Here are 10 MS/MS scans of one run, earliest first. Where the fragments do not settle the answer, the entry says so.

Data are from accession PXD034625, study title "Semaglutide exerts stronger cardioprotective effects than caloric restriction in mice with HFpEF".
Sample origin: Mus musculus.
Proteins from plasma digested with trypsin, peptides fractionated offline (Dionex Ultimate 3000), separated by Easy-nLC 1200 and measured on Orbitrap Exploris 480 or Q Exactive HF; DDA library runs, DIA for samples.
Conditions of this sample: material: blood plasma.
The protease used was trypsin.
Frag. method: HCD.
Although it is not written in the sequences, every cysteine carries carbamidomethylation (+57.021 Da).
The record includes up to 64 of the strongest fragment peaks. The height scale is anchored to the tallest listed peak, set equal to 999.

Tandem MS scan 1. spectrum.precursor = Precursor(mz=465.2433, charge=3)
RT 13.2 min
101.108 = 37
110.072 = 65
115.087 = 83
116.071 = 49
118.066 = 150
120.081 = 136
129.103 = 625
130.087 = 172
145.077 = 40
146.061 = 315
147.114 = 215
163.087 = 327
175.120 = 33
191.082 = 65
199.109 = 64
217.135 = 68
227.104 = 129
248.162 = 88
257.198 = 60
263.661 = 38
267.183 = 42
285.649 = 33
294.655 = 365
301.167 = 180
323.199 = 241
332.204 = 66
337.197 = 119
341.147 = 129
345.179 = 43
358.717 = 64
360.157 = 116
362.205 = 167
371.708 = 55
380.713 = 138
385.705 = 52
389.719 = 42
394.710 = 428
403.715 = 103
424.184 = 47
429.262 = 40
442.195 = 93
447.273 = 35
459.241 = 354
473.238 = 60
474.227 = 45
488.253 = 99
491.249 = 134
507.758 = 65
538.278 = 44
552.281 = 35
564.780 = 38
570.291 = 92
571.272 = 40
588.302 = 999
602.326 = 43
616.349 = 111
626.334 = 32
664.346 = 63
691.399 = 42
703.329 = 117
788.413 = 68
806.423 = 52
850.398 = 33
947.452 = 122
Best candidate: W[Trp->Kynurenin]KKPFDPENTK, 90%
Error: +3.1 ppm
Order taken from the database: none
Interpreted peaks:
101.108 = 37 "immonium K"
110.072 = 65 "?"
115.087 = 83 "?"
116.071 = 49 "y2-NH3 2+"
118.066 = 150 "?"
120.081 = 136 "immonium F"
129.103 = 625 "y1-H2O"
130.087 = 172 "y1-NH3"
145.077 = 40 "?"
146.061 = 315 "?"
147.114 = 215 "y1"
163.087 = 327 "a1"
175.120 = 33 "?"
191.082 = 65 "?"
199.109 = 64 "int. PE-CO"
217.135 = 68 "?"
227.104 = 129 "int. PE"
248.162 = 88 "y2"
257.198 = 60 "int. KK"
263.661 = 38 "b4-H2O 2+"
267.183 = 42 "?"
285.649 = 33 "y5-H2O 2+"
294.655 = 365 "y5 2+"
301.167 = 180 "b2-H2O"
323.199 = 241 "?"
332.204 = 66 "?"
337.197 = 119 "b5-H2O 2+"
341.147 = 129 "int. PEN"
345.179 = 43 "y3-NH3"
358.717 = 64 "?"
360.157 = 116 "int. PFD"
362.205 = 167 "y3"
371.708 = 55 "?"
380.713 = 138 "?"
385.705 = 52 "?"
389.719 = 42 "?"
394.710 = 428 "b6-H2O 2+"
403.715 = 103 "b6 2+"
424.184 = 47 "?"
429.262 = 40 "b3-H2O"
442.195 = 93 "int. PENT"
447.273 = 35 "b3"
459.241 = 354 "prec-H2O 3+"
473.238 = 60 "y4-H2O"
474.227 = 45 "y8 2+"
488.253 = 99 "int. KPFD"
491.249 = 134 "y4"
507.758 = 65 "b8-H2O 2+"
538.278 = 44 "y9 2+"
552.281 = 35 "?"
564.780 = 38 "b9-H2O 2+"
570.291 = 92 "y5-H2O"
571.272 = 40 "y5-NH3"
588.302 = 999 "y5"
602.326 = 43 "y10 2+"
616.349 = 111 "?"
626.334 = 32 "?"
664.346 = 63 "?"
691.399 = 42 "b5"
703.329 = 117 "y6"
788.413 = 68 "b6-H2O"
806.423 = 52 "b6"
850.398 = 33 "y7"
947.452 = 122 "y8"

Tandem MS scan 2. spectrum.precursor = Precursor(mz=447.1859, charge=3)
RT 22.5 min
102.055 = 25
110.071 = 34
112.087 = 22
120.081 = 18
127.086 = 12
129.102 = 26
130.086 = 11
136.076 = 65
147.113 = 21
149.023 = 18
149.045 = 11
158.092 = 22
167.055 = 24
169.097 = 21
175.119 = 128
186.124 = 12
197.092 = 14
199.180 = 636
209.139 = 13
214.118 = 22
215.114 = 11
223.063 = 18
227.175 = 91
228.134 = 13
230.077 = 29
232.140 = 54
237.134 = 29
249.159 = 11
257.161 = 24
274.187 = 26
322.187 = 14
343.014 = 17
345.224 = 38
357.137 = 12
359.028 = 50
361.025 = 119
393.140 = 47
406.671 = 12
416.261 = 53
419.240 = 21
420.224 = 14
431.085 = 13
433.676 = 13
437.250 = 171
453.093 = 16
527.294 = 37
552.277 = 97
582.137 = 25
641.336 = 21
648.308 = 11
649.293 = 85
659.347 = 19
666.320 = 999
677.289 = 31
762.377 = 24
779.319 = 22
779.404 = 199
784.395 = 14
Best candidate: VNADEVGGEALGR with an iron(III) ion in place of three protons (+52.911 Da) (unlocalised), 40%; alternatively anything else, 60%
Interpreted peaks:
102.055 = 25 "immonium E"
110.071 = 34 "?"
112.087 = 22 "immonium R-NH3"
120.081 = 18 "?"
127.086 = 12 "?"
129.102 = 26 "?"
130.086 = 11 "?"
136.076 = 65 "?"
147.113 = 21 "?"
149.023 = 18 "?"
149.045 = 11 "?"
158.092 = 22 "y1-NH3"
167.055 = 24 "?"
169.097 = 21 "?"
175.119 = 128 "y1"
186.124 = 12 "a2"
197.092 = 14 "b2-NH3"
199.180 = 636 "?"
209.139 = 13 "?"
214.118 = 22 "b2"
215.114 = 11 "y2-NH3"
223.063 = 18 "?"
227.175 = 91 "?"
228.134 = 13 "?"
230.077 = 29 "?"
232.140 = 54 "y2"
237.134 = 29 "?"
249.159 = 11 "?"
257.161 = 24 "a3"
274.187 = 26 "?"
322.187 = 14 "?"
343.014 = 17 "?"
345.224 = 38 "y3"
357.137 = 12 "?"
359.028 = 50 "?"
361.025 = 119 "?"
393.140 = 47 "?"
406.671 = 12 "?"
416.261 = 53 "y4"
419.240 = 21 "?"
420.224 = 14 "?"
431.085 = 13 "?"
433.676 = 13 "?"
437.250 = 171 "?"
453.093 = 16 "b4"
527.294 = 37 "y5-H2O"
552.277 = 97 "?"
582.137 = 25 "b5"
641.336 = 21 "y7-H2O"
648.308 = 11 "?"
649.293 = 85 "?"
659.347 = 19 "y7"
666.320 = 999 "?"
677.289 = 31 "?"
762.377 = 24 "?"
779.319 = 22 "?"
779.404 = 199 "?"
784.395 = 14 "?"

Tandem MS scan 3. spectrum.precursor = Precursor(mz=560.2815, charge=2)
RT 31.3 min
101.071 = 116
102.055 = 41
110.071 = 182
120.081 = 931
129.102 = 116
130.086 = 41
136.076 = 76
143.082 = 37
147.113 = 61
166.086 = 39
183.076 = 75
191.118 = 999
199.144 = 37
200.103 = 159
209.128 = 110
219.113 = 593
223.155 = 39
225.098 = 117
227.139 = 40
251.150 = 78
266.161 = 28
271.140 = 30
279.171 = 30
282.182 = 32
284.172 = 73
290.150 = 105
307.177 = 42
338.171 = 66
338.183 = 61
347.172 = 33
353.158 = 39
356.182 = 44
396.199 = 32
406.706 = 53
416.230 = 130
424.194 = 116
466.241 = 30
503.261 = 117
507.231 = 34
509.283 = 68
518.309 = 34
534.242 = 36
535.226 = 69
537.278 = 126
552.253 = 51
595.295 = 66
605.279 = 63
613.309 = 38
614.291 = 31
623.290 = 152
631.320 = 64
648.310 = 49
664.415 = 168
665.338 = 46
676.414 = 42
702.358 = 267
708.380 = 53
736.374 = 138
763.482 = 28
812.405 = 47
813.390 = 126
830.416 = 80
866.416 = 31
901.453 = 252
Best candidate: AFAQAQSHIF, 99%
Error: -2.2 ppm
Specificity: one end was not made by the enzyme
Order taken from the database: A1-F2
Interpreted peaks:
101.071 = 116 "immonium Q"
102.055 = 41 "?"
110.071 = 182 "immonium H"
120.081 = 931 "immonium F"
129.102 = 116 "?"
130.086 = 41 "?"
136.076 = 76 "?"
143.082 = 37 "?"
147.113 = 61 "?"
166.086 = 39 "y1"
183.076 = 75 "?"
191.118 = 999 "a2"
199.144 = 37 "?"
200.103 = 159 "int. AQ"
209.128 = 110 "?"
219.113 = 593 "b2"
223.155 = 39 "int. HI-CO"
225.098 = 117 "int. SH"
227.139 = 40 "?"
251.150 = 78 "int. HI"
266.161 = 28 "?"
271.140 = 30 "int. AQA"
279.171 = 30 "y2"
282.182 = 32 "?"
284.172 = 73 "?"
290.150 = 105 "b3"
307.177 = 42 "?"
338.171 = 66 "?"
338.183 = 61 "int. SHI"
347.172 = 33 "int. FAQ"
353.158 = 39 "int. QSH"
356.182 = 44 "?"
396.199 = 32 "?"
406.706 = 53 "y7-H2O 2+"
416.230 = 130 "y3"
424.194 = 116 "int. AQSH"
466.241 = 30 "int. QSHI"
503.261 = 117 "y4"
507.231 = 34 "?"
509.283 = 68 "?"
518.309 = 34 "?"
534.242 = 36 "?"
535.226 = 69 "?"
537.278 = 126 "?"
552.253 = 51 "?"
595.295 = 66 "?"
605.279 = 63 "?"
613.309 = 38 "y5-H2O"
614.291 = 31 "y5-NH3"
623.290 = 152 "?"
631.320 = 64 "y5"
648.310 = 49 "?"
664.415 = 168 "?"
665.338 = 46 "?"
676.414 = 42 "?"
702.358 = 267 "y6"
708.380 = 53 "?"
736.374 = 138 "?"
763.482 = 28 "?"
812.405 = 47 "y7-H2O"
813.390 = 126 "y7-NH3"
830.416 = 80 "y7"
866.416 = 31 "?"
901.453 = 252 "y8"

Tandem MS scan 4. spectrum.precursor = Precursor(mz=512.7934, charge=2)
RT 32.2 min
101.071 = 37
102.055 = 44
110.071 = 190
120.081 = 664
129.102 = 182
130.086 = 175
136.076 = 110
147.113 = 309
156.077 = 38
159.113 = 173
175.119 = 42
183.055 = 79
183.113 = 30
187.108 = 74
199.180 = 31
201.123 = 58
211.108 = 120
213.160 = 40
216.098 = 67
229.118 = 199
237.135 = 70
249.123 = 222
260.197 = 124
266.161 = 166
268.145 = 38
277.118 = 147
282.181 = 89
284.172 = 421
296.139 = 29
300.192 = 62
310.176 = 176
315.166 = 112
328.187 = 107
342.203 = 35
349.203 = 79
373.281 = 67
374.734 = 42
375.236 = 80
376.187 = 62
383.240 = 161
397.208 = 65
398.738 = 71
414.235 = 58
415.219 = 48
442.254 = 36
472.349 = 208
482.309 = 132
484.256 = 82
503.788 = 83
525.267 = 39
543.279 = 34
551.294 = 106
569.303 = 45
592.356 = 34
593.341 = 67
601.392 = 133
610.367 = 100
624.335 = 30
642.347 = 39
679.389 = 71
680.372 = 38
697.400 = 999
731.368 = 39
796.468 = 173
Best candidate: [Formyl]-LSVSQVVHK, 90%
Error: +0.9 ppm
Order taken from the database: none
Interpreted peaks:
101.071 = 37 "immonium Q"
102.055 = 44 "?"
110.071 = 190 "immonium H"
120.081 = 664 "?"
129.102 = 182 "y1-H2O"
130.086 = 175 "y1-NH3"
136.076 = 110 "?"
147.113 = 309 "y1"
156.077 = 38 "?"
159.113 = 173 "int. SV-CO"
175.119 = 42 "?"
183.055 = 79 "?"
183.113 = 30 "?"
187.108 = 74 "int. SV"
199.180 = 31 "?"
201.123 = 58 "a2"
211.108 = 120 "b2-H2O"
213.160 = 40 "?"
216.098 = 67 "int. SQ"
229.118 = 199 "b2"
237.135 = 70 "int. VH"
249.123 = 222 "?"
260.197 = 124 "?"
266.161 = 166 "y2-H2O"
268.145 = 38 "?"
277.118 = 147 "?"
282.181 = 89 "?"
284.172 = 421 "y2"
296.139 = 29 "?"
300.192 = 62 "a3"
310.176 = 176 "b3-H2O"
315.166 = 112 "int. VSQ"
328.187 = 107 "b3"
342.203 = 35 "?"
349.203 = 79 "y6 2+"
373.281 = 67 "?"
374.734 = 42 "?"
375.236 = 80 "?"
376.187 = 62 "?"
383.240 = 161 "y3"
397.208 = 65 "b4-H2O"
398.738 = 71 "y7 2+"
414.235 = 58 "int. VSQV"
415.219 = 48 "b4"
442.254 = 36 "y8 2+"
472.349 = 208 "?"
482.309 = 132 "y4"
484.256 = 82 "?"
503.788 = 83 "prec-H2O 2+"
525.267 = 39 "b5-H2O"
543.279 = 34 "b5"
551.294 = 106 "?"
569.303 = 45 "?"
592.356 = 34 "?"
593.341 = 67 "y5-NH3"
601.392 = 133 "?"
610.367 = 100 "y5"
624.335 = 30 "b6-H2O"
642.347 = 39 "b6"
679.389 = 71 "y6-H2O"
680.372 = 38 "y6-NH3"
697.400 = 999 "y6"
731.368 = 39 "?"
796.468 = 173 "y7"

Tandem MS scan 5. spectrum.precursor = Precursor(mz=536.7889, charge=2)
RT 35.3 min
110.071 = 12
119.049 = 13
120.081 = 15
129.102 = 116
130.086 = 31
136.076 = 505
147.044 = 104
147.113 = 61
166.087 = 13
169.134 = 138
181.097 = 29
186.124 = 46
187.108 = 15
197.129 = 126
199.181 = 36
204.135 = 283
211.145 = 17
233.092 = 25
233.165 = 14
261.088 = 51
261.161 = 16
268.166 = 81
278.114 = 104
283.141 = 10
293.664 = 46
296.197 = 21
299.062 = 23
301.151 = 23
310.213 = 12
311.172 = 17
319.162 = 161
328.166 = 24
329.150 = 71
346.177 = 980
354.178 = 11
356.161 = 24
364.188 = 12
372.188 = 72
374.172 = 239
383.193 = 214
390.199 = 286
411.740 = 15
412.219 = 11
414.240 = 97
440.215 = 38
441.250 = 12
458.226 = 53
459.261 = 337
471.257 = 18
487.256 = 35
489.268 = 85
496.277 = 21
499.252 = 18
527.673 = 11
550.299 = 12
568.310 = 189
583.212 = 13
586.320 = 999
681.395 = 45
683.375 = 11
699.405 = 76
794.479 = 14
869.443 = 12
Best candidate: YN[Ammonia-loss]ILPVADGK, 65%; alternatively anything else, 35%
Interpreted peaks:
110.071 = 12 "?"
119.049 = 13 "?"
120.081 = 15 "?"
129.102 = 116 "y1-H2O"
130.086 = 31 "y1-NH3"
136.076 = 505 "immonium Y"
147.044 = 104 "?"
147.113 = 61 "y1"
166.087 = 13 "?"
169.134 = 138 "int. PV-CO"
181.097 = 29 "?"
186.124 = 46 "y2-H2O"
187.108 = 15 "y2-NH3"
197.129 = 126 "int. PV"
199.181 = 36 "?"
204.135 = 283 "y2"
211.145 = 17 "int. LP"
233.092 = 25 "a2"
233.165 = 14 "?"
261.088 = 51 "b2"
261.161 = 16 "?"
268.166 = 81 "int. PVA"
278.114 = 104 "?"
283.141 = 10 "?"
293.664 = 46 "y6 2+"
296.197 = 21 "?"
299.062 = 23 "?"
301.151 = 23 "y3-H2O"
310.213 = 12 "int. LPV"
311.172 = 17 "?"
319.162 = 161 "y3"
328.166 = 24 "?"
329.150 = 71 "?"
346.177 = 980 "a3"
354.178 = 11 "?"
356.161 = 24 "b3-H2O"
364.188 = 12 "?"
372.188 = 72 "y4-H2O"
374.172 = 239 "b3"
383.193 = 214 "int. PVAD"
390.199 = 286 "y4"
411.740 = 15 "?"
412.219 = 11 "?"
414.240 = 97 "?"
440.215 = 38 "int. PVADG"
441.250 = 12 "?"
458.226 = 53 "?"
459.261 = 337 "a4"
471.257 = 18 "y5-H2O"
487.256 = 35 "b4"
489.268 = 85 "y5"
496.277 = 21 "?"
499.252 = 18 "?"
527.673 = 11 "?"
550.299 = 12 "?"
568.310 = 189 "y6-H2O"
583.212 = 13 "?"
586.320 = 999 "y6"
681.395 = 45 "y7-H2O"
683.375 = 11 "b6"
699.405 = 76 "y7"
794.479 = 14 "y8-H2O"
869.443 = 12 "b8"

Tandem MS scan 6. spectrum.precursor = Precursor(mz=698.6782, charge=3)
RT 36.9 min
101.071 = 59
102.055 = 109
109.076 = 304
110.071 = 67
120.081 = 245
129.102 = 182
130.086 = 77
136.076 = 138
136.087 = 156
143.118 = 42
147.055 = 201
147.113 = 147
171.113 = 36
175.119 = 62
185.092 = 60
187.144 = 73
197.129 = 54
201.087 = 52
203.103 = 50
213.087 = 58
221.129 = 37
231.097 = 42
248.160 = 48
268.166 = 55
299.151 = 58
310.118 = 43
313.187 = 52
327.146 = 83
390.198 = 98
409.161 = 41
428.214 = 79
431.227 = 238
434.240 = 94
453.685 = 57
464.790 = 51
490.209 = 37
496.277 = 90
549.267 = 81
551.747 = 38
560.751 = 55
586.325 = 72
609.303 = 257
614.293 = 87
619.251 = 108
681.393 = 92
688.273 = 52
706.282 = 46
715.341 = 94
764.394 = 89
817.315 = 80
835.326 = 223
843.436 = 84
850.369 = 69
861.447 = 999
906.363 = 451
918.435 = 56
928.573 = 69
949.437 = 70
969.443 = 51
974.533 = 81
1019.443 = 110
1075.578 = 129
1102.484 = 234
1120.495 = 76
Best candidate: [Delta:H(2)C(2)]-HYYESEALTIPSKDWTK, 75%; alternatively anything else, 25%
Interpreted peaks:
101.071 = 59 "?"
102.055 = 109 "immonium E"
109.076 = 304 "?"
110.071 = 67 "immonium H"
120.081 = 245 "?"
129.102 = 182 "y1-H2O"
130.086 = 77 "y1-NH3"
136.076 = 138 "immonium Y"
136.087 = 156 "a1"
143.118 = 42 "?"
147.055 = 201 "?"
147.113 = 147 "y1"
171.113 = 36 "?"
175.119 = 62 "?"
185.092 = 60 "int. PS"
187.144 = 73 "?"
197.129 = 54 "?"
201.087 = 52 "int. EA"
203.103 = 50 "?"
213.087 = 58 "?"
221.129 = 37 "?"
231.097 = 42 "?"
248.160 = 48 "y2"
268.166 = 55 "?"
299.151 = 58 "a2"
310.118 = 43 "?"
313.187 = 52 "int. PSK"
327.146 = 83 "b2"
390.198 = 98 "?"
409.161 = 41 "b6-H2O 2+"
428.214 = 79 "int. PSKD"
431.227 = 238 "y7 2+"
434.240 = 94 "y3"
453.685 = 57 "b7 2+"
464.790 = 51 "?"
490.209 = 37 "b3"
496.277 = 90 "?"
549.267 = 81 "y4"
551.747 = 38 "b9-H2O 2+"
560.751 = 55 "b9 2+"
586.325 = 72 "y10-NH3 2+"
609.303 = 257 "?"
614.293 = 87 "int. PSKDW"
619.251 = 108 "b4"
681.393 = 92 "?"
688.273 = 52 "b5-H2O"
706.282 = 46 "b5"
715.341 = 94 "int. PSKDWT"
764.394 = 89 "y6"
817.315 = 80 "b6-H2O"
835.326 = 223 "b6"
843.436 = 84 "y7-H2O"
850.369 = 69 "?"
861.447 = 999 "y7"
906.363 = 451 "b7"
918.435 = 56 "?"
928.573 = 69 "?"
949.437 = 70 "?"
969.443 = 51 "?"
974.533 = 81 "y8"
1019.443 = 110 "b8"
1075.578 = 129 "y9"
1102.484 = 234 "b9-H2O"
1120.495 = 76 "b9"

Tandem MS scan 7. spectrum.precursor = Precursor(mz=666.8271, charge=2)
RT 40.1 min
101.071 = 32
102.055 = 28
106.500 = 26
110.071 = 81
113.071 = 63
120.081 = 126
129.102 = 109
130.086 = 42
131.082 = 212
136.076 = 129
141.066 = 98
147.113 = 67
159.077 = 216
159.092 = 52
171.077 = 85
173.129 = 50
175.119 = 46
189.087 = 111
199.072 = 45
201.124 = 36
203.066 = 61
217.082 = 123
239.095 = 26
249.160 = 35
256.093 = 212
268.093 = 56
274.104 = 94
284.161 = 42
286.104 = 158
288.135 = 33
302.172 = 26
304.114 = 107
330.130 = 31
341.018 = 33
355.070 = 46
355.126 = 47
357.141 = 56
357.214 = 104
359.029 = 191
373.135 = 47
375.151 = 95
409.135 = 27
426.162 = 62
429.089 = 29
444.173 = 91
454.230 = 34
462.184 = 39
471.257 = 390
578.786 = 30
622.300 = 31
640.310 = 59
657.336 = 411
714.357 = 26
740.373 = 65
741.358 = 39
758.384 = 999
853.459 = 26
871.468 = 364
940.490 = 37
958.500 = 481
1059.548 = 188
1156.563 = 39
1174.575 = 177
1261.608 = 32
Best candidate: ASDTSITWNN[Ammonia-loss]LK, 60%; alternatively ASDTSITWN[Ammonia-loss]NLK, 10%; alternatively anything else, 30%
These differ only in where the modification sits.
Interpreted peaks (top candidate):
101.071 = 32 "?"
102.055 = 28 "?"
106.500 = 26 "?"
110.071 = 81 "?"
113.071 = 63 "?"
120.081 = 126 "?"
129.102 = 109 "y1-H2O"
130.086 = 42 "y1-NH3"
131.082 = 212 "a2"
136.076 = 129 "?"
141.066 = 98 "b2-H2O"
147.113 = 67 "y1"
159.077 = 216 "b2"
159.092 = 52 "immonium W"
171.077 = 85 "int. TS-H2O"
173.129 = 50 "int. SI-CO"
175.119 = 46 "?"
189.087 = 111 "int. TS"
199.072 = 45 "int. DT-H2O"
201.124 = 36 "int. SI"
203.066 = 61 "int. SD"
217.082 = 123 "int. DT"
239.095 = 26 "?"
249.160 = 35 "?"
256.093 = 212 "b3-H2O"
268.093 = 56 "?"
274.104 = 94 "b3"
284.161 = 42 "int. TSI-H2O"
286.104 = 158 "int. SDT-H2O"
288.135 = 33 "int. TW"
302.172 = 26 "int. TSI"
304.114 = 107 "int. SDT"
330.130 = 31 "?"
341.018 = 33 "?"
355.070 = 46 "?"
355.126 = 47 "?"
357.141 = 56 "b4-H2O"
357.214 = 104 "y3"
359.029 = 191 "?"
373.135 = 47 "?"
375.151 = 95 "b4"
409.135 = 27 "?"
426.162 = 62 "?"
429.089 = 29 "?"
444.173 = 91 "b5-H2O"
454.230 = 34 "y4-NH3"
462.184 = 39 "b5"
471.257 = 390 "y4"
578.786 = 30 "y10-H2O 2+"
622.300 = 31 "y11-H2O 2+"
640.310 = 59 "y5-NH3"
657.336 = 411 "y5"
714.357 = 26 "?"
740.373 = 65 "y6-H2O"
741.358 = 39 "y6-NH3"
758.384 = 999 "y6"
853.459 = 26 "y7-H2O"
871.468 = 364 "y7"
940.490 = 37 "y8-H2O"
958.500 = 481 "y8"
1059.548 = 188 "y9"
1156.563 = 39 "y10-H2O"
1174.575 = 177 "y10"
1261.608 = 32 "y11"

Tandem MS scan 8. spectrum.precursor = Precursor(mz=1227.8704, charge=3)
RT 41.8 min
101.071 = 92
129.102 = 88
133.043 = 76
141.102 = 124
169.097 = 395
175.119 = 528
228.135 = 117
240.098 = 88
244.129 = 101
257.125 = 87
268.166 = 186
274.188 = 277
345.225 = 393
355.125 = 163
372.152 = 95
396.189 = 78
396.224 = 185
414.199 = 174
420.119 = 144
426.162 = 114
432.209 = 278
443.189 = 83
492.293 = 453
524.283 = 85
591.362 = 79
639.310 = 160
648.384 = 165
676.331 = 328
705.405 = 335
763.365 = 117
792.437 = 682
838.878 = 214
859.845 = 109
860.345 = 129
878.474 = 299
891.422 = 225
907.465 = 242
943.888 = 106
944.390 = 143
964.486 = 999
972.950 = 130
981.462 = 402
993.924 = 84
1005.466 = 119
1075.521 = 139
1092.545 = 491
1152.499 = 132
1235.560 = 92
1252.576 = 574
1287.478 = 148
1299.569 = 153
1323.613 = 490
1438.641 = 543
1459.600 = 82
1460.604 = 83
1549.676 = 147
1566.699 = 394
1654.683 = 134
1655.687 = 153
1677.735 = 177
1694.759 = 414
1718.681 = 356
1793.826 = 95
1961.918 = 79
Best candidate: KDTSPFSQNM[Oxidation]FCSGDPAVQQDACQGDSGGVFAVR isolated at M+2, 99%
Order taken from the database: K1-D2, T3-S4, P5-F6, S13-D15, P16-A17
Interpreted peaks:
101.071 = 92 "immonium Q"
129.102 = 88 "?"
133.043 = 76 "immonium C(cam)"
141.102 = 124 "int. PA-CO"
169.097 = 395 "int. PA"
175.119 = 528 "y1"
228.135 = 117 "int. VQ"
240.098 = 88 "?"
244.129 = 101 "b2"
257.125 = 87 "int. QQ"
268.166 = 186 "int. PAV"
274.188 = 277 "y2"
345.225 = 393 "y3"
355.125 = 163 "?"
372.152 = 95 "int. QQD"
396.189 = 78 "?"
396.224 = 185 "int. PAVQ"
414.199 = 174 "b4-H2O"
420.119 = 144 "int. CSGD"
426.162 = 114 "?"
432.209 = 278 "b4"
443.189 = 83 "int. QQDA"
492.293 = 453 "y4"
524.283 = 85 "int. PAVQQ"
591.362 = 79 "y5"
639.310 = 160 "int. PAVQQD"
648.384 = 165 "y6"
676.331 = 328 "b6"
705.405 = 335 "y7"
763.365 = 117 "b7"
792.437 = 682 "y8"
838.878 = 214 "y16-H2O 2+"
859.845 = 109 "b15 2+"
860.345 = 129 "b15 2+ isotope"
878.474 = 299 "?"
891.422 = 225 "b8"
907.465 = 242 "y9"
943.888 = 106 "b17 2+"
944.390 = 143 "b17 2+ isotope"
964.486 = 999 "y10"
972.950 = 130 "y19-NH3 2+"
981.462 = 402 "y19 2+"
993.924 = 84 "?"
1005.466 = 119 "b9"
1075.521 = 139 "y11-NH3"
1092.545 = 491 "y11"
1152.499 = 132 "b10"
1235.560 = 92 "y12-NH3"
1252.576 = 574 "y12"
1287.478 = 148 "?"
1299.569 = 153 "b11"
1323.613 = 490 "y13"
1438.641 = 543 "y14"
1459.600 = 82 "b12"
1460.604 = 83 "b12 isotope"
1549.676 = 147 "y15-NH3"
1566.699 = 394 "y15"
1654.683 = 134 "b15-CH4SO"
1655.687 = 153 "b15-CH4SO isotope"
1677.735 = 177 "y16-NH3"
1694.759 = 414 "y16"
1718.681 = 356 "b15"
1793.826 = 95 "y17"
1961.918 = 79 "y19"

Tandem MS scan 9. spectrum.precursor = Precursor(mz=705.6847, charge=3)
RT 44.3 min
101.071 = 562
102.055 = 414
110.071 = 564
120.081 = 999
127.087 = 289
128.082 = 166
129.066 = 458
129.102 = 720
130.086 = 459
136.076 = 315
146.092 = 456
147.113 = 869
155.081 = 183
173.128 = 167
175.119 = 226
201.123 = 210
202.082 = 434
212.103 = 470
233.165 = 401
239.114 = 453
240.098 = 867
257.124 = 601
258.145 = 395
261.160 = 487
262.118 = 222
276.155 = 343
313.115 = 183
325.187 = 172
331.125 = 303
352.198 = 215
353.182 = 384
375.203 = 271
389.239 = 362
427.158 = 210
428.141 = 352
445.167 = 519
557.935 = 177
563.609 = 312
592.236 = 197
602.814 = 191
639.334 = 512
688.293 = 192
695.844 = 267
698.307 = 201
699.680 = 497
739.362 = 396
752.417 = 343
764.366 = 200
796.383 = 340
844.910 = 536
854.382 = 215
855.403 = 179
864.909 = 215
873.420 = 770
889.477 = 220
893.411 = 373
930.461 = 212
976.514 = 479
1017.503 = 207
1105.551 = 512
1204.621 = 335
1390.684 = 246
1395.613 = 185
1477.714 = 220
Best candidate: no peptide assigned

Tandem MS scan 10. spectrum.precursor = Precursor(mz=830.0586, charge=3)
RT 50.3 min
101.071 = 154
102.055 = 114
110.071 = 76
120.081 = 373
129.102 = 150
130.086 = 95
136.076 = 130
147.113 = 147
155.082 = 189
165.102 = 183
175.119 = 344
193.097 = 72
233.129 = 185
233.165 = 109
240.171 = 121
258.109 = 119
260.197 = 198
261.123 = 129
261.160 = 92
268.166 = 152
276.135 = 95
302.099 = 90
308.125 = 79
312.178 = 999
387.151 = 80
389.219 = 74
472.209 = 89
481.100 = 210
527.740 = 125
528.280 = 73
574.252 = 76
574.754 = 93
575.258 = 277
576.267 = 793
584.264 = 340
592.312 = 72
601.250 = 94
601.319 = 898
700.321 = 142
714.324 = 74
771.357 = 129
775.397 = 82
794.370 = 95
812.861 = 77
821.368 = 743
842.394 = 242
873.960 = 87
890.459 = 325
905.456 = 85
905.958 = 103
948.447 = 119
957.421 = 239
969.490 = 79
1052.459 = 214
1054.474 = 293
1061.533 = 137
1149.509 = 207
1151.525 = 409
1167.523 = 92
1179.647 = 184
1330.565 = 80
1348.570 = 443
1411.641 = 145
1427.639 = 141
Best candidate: LFQEEFPGIP[Oxidation]YPPDAAVECHR, 55%; alternatively LFQEEFPGIPYP[Oxidation]PDAAVECHR, 15%; alternatively anything else, 30%
These differ only in where the modification sits.
Interpreted peaks (top candidate):
101.071 = 154 "immonium Q"
102.055 = 114 "immonium E"
110.071 = 76 "immonium H"
120.081 = 373 "immonium F"
129.102 = 150 "?"
130.086 = 95 "?"
136.076 = 130 "immonium Y"
147.113 = 147 "?"
155.082 = 189 "int. PG"
165.102 = 183 "?"
175.119 = 344 "y1"
193.097 = 72 "?"
233.129 = 185 "int. YP-CO"
233.165 = 109 "a2"
240.171 = 121 "?"
258.109 = 119 "int. QE"
260.197 = 198 "?"
261.123 = 129 "int. YP"
261.160 = 92 "b2"
268.166 = 152 "int. PGI"
276.135 = 95 "int. FQ"
302.099 = 90 "?"
308.125 = 79 "?"
312.178 = 999 "y2"
387.151 = 80 "int. QEE"
389.219 = 74 "b3"
472.209 = 89 "y3"
481.100 = 210 "?"
527.740 = 125 "y9 2+"
528.280 = 73 "?"
574.252 = 76 "?"
574.754 = 93 "?"
575.258 = 277 "?"
576.267 = 793 "y10 2+"
584.264 = 340 "?"
592.312 = 72 "?"
601.250 = 94 "y4"
601.319 = 898 "?"
700.321 = 142 "y5"
714.324 = 74 "y12 2+"
771.357 = 129 "y6"
775.397 = 82 "?"
794.370 = 95 "b6"
812.861 = 77 "?"
821.368 = 743 "?"
842.394 = 242 "y7"
873.960 = 87 "?"
890.459 = 325 "?"
905.456 = 85 "?"
905.958 = 103 "?"
948.447 = 119 "b8"
957.421 = 239 "y8"
969.490 = 79 "?"
1052.459 = 214 "?"
1054.474 = 293 "y9"
1061.533 = 137 "b9"
1149.509 = 207 "?"
1151.525 = 409 "y10"
1167.523 = 92 "?"
1179.647 = 184 "?"
1330.565 = 80 "?"
1348.570 = 443 "?"
1411.641 = 145 "?"
1427.639 = 141 "y12"